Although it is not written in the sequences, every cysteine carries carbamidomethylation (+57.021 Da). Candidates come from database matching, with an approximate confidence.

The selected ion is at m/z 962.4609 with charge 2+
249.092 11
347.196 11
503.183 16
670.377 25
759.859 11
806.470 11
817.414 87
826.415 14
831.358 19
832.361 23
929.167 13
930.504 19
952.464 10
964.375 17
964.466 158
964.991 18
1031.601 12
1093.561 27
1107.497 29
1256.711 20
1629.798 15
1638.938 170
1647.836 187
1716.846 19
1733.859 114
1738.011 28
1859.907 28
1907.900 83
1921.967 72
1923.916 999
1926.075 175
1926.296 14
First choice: M[+15.9949]EPENK[+86.0368]YLPELMAEK (prob. 40%)
Observed mass: 1922.907 Da
Peaks accounted for:
  249.092 a2+
  347.196 y3+
  503.183 b4+
  817.414 y7+
  831.358 b6+
  930.504 y8+
  1093.561 y9+
  1107.497 b8+
  1647.836 y13+
  1923.916 precursor+

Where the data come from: The origin of the sample is Mus musculus. Recorded for this sample: material: kidney. Enzymatic digestion was performed using trypsin. Acquisition was done on timsTOF Pro. Note that fragments of known charge are reported as if singly charged.